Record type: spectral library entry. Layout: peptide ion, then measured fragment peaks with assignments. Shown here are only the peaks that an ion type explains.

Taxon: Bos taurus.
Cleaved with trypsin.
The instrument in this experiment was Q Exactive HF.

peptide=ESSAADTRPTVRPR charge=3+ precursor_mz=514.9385
131.082 3 internal SA-CO
159.077 3 internal SA
189.087 12 a2
199.072 9 b2-H2O
217.083 6 b2
286.103 8 b3-H2O
357.141 8 b4-H2O
363.224 3 y6 2+
413.902 4 y11 3+
442.912 10 y12 3+
471.925 9 y13 3+
482.797 3 y8-H2O 2+
483.288 11 y8-NH3 2+
491.799 34 y8 2+
508.934 100 precursor-H2O 3+
540.799 10 y9-NH3 2+
549.313 11 y9 2+
576.318 11 y10-NH3 2+
584.831 15 y10 2+
611.835 5 y11-NH3 2+
620.348 14 y11 2+
654.862 5 y12-H2O 2+
655.354 9 y12-NH3 2+
663.865 27 y12 2+
698.378 5 y13-H2O 2+
698.874 5 y13-NH3 2+
707.383 13 y13 2+
725.442 4 y6
Est. probability: 0.99

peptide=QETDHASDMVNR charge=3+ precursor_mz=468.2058
101.071 21 a1
102.055 16 imm. E
104.053 47 imm. M
110.072 72 imm. H
112.087 9 imm. R-NH3
175.118 46 y1
230.114 28 a2
241.082 22 b2-NH3
272.135 25 y2-NH3
289.162 67 y2
297.119 87 b5-H2O 2+
332.638 17 b6-H2O 2+
354.138 14 internal TDH
376.156 15 b7-H2O 2+
388.229 100 y3
433.666 16 b8-H2O 2+
456.170 42 b4-H2O
462.203 41 precursor-H2O 3+
465.215 32 y8 2+
519.270 83 y4
564.253 11 y10-H2O 2+
573.253 27 y10 2+
594.217 20 b5-NH3
628.764 9 y11-H2O 2+
634.295 45 y5
665.256 19 b6-NH3
721.329 78 y6
792.366 49 y7
867.308 49 b8-NH3
Est. probability: 0.99